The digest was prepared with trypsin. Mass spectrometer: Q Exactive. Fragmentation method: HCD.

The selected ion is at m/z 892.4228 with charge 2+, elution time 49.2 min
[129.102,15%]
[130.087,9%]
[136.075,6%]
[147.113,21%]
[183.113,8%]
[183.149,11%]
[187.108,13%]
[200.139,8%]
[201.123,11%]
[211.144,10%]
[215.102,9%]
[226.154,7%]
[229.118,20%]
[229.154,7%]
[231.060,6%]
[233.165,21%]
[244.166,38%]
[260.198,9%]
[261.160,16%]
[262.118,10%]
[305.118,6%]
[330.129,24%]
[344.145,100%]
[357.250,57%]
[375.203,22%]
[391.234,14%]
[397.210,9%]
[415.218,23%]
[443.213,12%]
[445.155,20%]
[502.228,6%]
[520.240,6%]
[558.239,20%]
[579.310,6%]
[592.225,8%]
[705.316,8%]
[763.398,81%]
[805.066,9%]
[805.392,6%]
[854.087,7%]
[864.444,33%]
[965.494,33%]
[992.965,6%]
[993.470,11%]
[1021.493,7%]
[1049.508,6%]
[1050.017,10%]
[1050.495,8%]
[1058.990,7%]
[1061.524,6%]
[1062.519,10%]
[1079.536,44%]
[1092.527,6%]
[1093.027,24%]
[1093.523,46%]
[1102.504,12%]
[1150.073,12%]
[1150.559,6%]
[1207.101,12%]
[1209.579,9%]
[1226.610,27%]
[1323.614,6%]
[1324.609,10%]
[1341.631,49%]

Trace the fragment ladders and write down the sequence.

The 2+ precursor at m/z 892.4228 corresponds to a neutral mass of 1782.831 Da.

Take water plus a proton (19.018) as the start and read the y series from the C-terminus:
y1 147.113: +128.095 = K
y2 244.166: +97.053 = P
y3 391.234: +147.068 = F
y5 579.310: +188.076 = maybe G + M, or S + T; order not shown
y7 763.398: +184.088 = maybe P + S; order not shown
y8 864.444: +101.046 = T
y9 965.494: +101.050 = T
y10 1079.536: +114.042 = N
y11 1226.610: +147.074 = F
y12 1341.631: +115.021 = D
Step from the last y ion to MH+: 442.21 = a gap (residues unknown)

The b series is read from the N-terminus and starts from a proton (1.007):
b2 229.118: +228.111 = maybe D + L/I, or E + V, or M + P; order not shown
b3 344.145: +115.027 = D
b4 443.213: +99.068 = V
b5 558.239: +115.026 = D
b6 705.316: +147.077 = F

What the steps support is [228.111 Da]DVDFNTT[184.088 Da][188.076 Da]FPK; they leave the rest open.

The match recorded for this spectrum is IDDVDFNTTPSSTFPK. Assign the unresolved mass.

228.111 Da is ID, whose residues add up to 228.111.
184.088 Da is PS, whose residues add up to 184.085.
188.076 Da is ST, whose residues add up to 188.080.
Calculated mass 1782.831 Da; observed 1782.831 Da.

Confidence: 99%
Annotated peaks: y1-H2O = 129.102, y1-NH3 = 130.087, y1 = 147.113, DV-CO internal = 187.108, a2 = 201.123, DV internal = 215.102, y2-H2O = 226.154, b2 = 229.118, DD internal = 231.060, y2 = 244.166, FN internal = 262.118, DDV internal = 330.129, b3 = 344.145, y3 = 391.234, a4 = 415.218, b4 = 443.213, DDVD internal = 445.155, PSSTF internal = 520.240, b5 = 558.239, y5 = 579.310, b6 = 705.316, y7 = 763.398, y8 = 864.444, y9 = 965.494, y10-H2O = 1061.524, y10-NH3 = 1062.519, y10 = 1079.536, y11-NH3 = 1209.579, y11 = 1226.610, y12-H2O = 1323.614, y12-NH3 = 1324.609, y12 = 1341.631